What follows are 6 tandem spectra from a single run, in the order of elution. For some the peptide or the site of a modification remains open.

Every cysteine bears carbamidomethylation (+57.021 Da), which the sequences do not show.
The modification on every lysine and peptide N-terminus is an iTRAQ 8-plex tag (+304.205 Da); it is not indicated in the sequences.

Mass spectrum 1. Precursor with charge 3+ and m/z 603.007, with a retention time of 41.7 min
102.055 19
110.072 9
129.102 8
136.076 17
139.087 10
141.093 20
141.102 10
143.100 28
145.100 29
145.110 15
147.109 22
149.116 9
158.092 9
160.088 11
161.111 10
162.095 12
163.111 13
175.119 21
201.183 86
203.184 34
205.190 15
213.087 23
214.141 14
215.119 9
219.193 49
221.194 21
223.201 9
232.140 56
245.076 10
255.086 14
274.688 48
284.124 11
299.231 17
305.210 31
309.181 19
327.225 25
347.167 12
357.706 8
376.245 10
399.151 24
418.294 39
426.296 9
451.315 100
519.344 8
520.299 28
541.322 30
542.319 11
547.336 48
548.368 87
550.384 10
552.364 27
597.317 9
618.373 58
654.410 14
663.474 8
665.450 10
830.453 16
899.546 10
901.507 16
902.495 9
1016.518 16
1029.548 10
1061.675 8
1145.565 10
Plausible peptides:
#1 LEAPDADELPK selected as M+1 - 99%
Peaks accounted for: Imm-E = 102.055 | y2++ = 274.688 | int. APD = 284.124 | whole tag = 305.210 | int. PDAD = 399.151 | b1 = 418.294 | y1 = 451.315 | a2 = 519.344 | b2 = 547.336 | y2 = 548.368 | b3 = 618.373 | b5 = 830.453 | b7 = 1016.518 | b8 = 1145.565

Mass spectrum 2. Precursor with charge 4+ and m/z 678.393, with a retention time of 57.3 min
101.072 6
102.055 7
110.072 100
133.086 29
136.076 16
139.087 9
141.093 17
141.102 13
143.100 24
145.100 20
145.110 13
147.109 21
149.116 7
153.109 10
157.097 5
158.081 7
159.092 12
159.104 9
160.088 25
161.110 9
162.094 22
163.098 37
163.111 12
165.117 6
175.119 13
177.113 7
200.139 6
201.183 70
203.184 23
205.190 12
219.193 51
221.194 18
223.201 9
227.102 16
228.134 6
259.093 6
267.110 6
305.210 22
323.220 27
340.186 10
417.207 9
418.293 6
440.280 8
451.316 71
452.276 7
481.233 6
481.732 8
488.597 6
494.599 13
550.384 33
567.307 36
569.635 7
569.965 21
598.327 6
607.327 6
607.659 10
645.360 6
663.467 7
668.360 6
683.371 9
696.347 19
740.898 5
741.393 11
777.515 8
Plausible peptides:
#1 FDEHQ(+0.98)SKPEILNLVK - 50%
#2 FDEHQSKPEILNLVK selected as M+1 - 40%
Deamidation and a 13C precursor both add about 1 Da.
Peaks accounted for under the best match: Imm-E = 102.055 | Imm-H = 110.072 | whole tag = 305.210 | int. PEI = 340.186 | b4++ = 417.207 | y1 = 451.316 | b1 = 452.276 | b5++ = 481.732 | b7+++ = 494.599 | y2 = 550.384 | b2 = 567.307 | b9+++ = 569.965 | b10+++ = 607.659 | b11+++ = 645.360 | y3 = 663.467 | a3 = 668.360 | b12+++ = 683.371 | b3 = 696.347 | b7++ = 741.393 | y4 = 777.515

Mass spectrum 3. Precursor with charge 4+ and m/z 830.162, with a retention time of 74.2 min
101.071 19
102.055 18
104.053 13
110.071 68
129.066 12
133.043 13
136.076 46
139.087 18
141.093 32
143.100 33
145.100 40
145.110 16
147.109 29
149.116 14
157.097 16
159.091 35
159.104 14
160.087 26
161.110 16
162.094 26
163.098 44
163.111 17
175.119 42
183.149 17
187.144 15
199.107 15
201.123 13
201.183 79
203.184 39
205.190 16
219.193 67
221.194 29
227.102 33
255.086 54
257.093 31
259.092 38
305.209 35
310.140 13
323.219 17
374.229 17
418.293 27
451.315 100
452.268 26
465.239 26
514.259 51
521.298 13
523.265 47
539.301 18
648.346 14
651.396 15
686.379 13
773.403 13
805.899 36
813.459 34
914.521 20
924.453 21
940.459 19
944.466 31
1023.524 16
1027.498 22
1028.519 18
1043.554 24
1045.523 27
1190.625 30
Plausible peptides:
#1 FSFSGNTLVSSSADPEGHFETPIWIER selected as M+3 - 90%
Peaks accounted for: Imm-E = 102.055 | Imm-H = 110.071 | Imm-W = 159.091 | y1 = 175.119 | b2-H2O = 521.298 | b3 = 686.379 | b4 = 773.403 | y13++ = 805.899 | y6 = 813.459 | y7 = 914.521 | b6 = 944.466 | b7-H2O = 1027.498 | b7-NH3 = 1028.519 | y8 = 1043.554 | b7 = 1045.523 | y9 = 1190.625

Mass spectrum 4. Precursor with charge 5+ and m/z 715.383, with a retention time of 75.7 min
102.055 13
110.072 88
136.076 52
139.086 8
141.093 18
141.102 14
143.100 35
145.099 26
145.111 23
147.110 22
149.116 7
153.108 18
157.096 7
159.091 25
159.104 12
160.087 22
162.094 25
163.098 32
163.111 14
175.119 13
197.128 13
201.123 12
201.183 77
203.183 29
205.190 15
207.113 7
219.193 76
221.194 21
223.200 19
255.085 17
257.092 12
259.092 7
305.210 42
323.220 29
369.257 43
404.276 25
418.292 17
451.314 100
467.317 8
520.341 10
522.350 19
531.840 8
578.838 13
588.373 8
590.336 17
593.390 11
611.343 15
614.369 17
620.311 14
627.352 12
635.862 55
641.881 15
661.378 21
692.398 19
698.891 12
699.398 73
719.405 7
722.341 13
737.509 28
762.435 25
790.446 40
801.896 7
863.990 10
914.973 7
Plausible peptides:
#1 KPVEGYDISFLITNFHTEQMYK - 70%
Peaks accounted for: Imm-E = 102.055 | Imm-H = 110.072 | Imm-Y = 136.076 | whole tag = 305.210 | b1++ = 369.257 | y1 = 451.314 | b3++ = 467.317 | b4++ = 531.840 | y2 = 614.369 | b6++ = 641.881 | b7++ = 699.398 | b1 = 737.509 | b9-H2O++ = 790.446 | y10++ = 801.896 | b10-H2O++ = 863.990 | y12++ = 914.973

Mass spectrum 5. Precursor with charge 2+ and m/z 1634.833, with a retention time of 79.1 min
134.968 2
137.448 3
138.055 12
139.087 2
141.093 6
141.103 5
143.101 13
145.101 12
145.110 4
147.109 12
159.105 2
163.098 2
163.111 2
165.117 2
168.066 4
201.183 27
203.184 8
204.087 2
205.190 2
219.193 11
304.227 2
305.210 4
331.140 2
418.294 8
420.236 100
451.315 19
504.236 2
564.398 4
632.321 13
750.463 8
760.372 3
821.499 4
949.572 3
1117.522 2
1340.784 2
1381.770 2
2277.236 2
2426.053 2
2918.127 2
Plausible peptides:
#1 DPDAGIDEAQVEQDAQALFQAGELK selected as M+2 - 85%
Peaks accounted for: whole tag = 305.210 | b1 = 420.236 | y1 = 451.315 | y2 = 564.398 | b3 = 632.321 | y4 = 750.463 | b5 = 760.372 | y5 = 821.499 | b8 = 1117.522

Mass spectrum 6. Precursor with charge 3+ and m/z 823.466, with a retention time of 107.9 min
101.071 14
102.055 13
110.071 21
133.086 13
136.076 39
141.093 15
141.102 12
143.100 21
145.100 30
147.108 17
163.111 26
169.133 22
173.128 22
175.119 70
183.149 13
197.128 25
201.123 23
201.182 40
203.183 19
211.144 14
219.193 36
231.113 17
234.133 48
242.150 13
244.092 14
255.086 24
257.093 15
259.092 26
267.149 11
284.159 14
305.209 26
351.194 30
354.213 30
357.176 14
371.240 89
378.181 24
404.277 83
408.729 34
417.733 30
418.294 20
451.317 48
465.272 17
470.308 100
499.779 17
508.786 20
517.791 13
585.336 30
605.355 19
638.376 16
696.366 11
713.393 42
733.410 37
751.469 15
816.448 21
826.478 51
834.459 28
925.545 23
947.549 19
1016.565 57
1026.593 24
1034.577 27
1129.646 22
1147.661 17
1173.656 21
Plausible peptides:
#1 VSNQTLSLFFTVLQDVPVR selected as M+1 - 99%
Peaks accounted for: Imm-Q = 101.071 | int. VP-CO = 169.133 | int. LS-CO = 173.128 | y1 = 175.119 | int. VP = 197.128 | int. LS = 201.123 | int. LQ = 242.150 | int. QD = 244.092 | y3-NH3 = 354.213 | int. LQD = 357.176 | y3 = 371.240 | b1 = 404.277 | y4 = 470.308 | y5 = 585.336 | b3 = 605.355 | y6-NH3 = 696.366 | y6 = 713.393 | b4 = 733.410 | b5-H2O = 816.448 | y7 = 826.478 | b5 = 834.459 | y8 = 925.545 | b6 = 947.549 | b7-H2O = 1016.565 | y9 = 1026.593 | b7 = 1034.577 | b8-H2O = 1129.646 | b8 = 1147.661 | y10 = 1173.656

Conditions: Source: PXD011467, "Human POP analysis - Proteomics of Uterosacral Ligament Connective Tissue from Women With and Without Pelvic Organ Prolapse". Source species: Homo sapiens. Experimental condition: material: uterosacral ligament connective tissue. The peptides come from proteins digested with trypsin. MS used: Q Exactive.